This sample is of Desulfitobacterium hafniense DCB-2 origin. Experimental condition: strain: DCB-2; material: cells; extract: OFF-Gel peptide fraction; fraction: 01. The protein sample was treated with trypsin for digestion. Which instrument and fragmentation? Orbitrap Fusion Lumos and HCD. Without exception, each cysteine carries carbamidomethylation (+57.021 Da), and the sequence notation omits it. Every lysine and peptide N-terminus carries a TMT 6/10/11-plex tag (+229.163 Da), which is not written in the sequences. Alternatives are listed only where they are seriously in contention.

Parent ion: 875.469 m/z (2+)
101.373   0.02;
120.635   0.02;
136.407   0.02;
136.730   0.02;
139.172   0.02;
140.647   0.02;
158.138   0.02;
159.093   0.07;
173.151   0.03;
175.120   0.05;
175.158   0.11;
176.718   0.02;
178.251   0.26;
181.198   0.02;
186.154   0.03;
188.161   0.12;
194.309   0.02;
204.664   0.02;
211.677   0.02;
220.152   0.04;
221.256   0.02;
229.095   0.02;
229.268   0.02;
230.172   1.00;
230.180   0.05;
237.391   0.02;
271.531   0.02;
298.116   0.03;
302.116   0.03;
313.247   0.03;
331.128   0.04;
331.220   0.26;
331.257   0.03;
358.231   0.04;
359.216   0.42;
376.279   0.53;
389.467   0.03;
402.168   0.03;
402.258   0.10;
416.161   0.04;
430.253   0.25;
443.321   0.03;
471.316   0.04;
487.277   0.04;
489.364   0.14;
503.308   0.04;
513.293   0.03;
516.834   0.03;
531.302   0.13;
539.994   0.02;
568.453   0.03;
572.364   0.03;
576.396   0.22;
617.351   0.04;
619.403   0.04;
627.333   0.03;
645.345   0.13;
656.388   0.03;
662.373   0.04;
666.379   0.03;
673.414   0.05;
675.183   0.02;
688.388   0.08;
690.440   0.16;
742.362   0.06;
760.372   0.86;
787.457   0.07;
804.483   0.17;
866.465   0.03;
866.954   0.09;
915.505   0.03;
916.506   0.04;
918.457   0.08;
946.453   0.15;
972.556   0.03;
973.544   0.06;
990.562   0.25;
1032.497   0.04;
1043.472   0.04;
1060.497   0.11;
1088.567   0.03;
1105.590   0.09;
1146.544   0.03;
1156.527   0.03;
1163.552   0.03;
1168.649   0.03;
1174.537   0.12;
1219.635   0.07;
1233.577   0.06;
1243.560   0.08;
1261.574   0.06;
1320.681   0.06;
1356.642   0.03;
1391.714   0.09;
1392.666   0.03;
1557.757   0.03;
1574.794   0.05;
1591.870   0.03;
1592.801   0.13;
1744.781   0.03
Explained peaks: 159.09 (imm. W), 229.10 (internal-NN), 230.17 (whole tag), 302.12 (internal-DW), 331.13 (internal-TND), 331.22 (a1), 359.22 (b1), 376.28 (y1), 402.17 (internal-ATND), 402.26 (a2), 416.16 (internal-NDW), 430.25 (b2), 487.28 (y6-NH3++), 489.36 (y2), 503.31 (a3), 513.29 (b3-H2O), 531.30 (b3), 576.40 (y3), 617.35 (a4), 627.33 (b4-H2O), 645.35 (b4), 673.41 (y4-NH3), 690.44 (y4), 742.36 (b5-H2O), 760.37 (b5), 787.46 (y5-NH3), 804.48 (y5), 866.47 (precursor-H2O++), 866.95 (precursor-NH3++), 918.46 (a6), 946.45 (b6), 972.56 (y6-H2O), 973.54 (y6-NH3), 990.56 (y6), 1032.50 (a7), 1043.47 (b7-NH3), 1060.50 (b7), 1088.57 (y7-NH3), 1105.59 (y7), 1146.54 (a8), 1156.53 (b8-H2O), 1174.54 (b8), 1219.64 (y8), 1233.58 (a9), 1243.56 (b9-H2O), 1261.57 (b9), 1320.68 (y9), 1356.64 (b10-H2O), 1391.71 (y10)
What it could be: {"EATNDWNNSLK": 0.99}
Calculated monoisotopic mass: 1748.9099 Da | Matched intensity: 76% | Protein match: Uncharacterized protein (Dhaf_3159, B8G1C9) | Residues: 141-151 | Species: Desulfitobacterium hafniense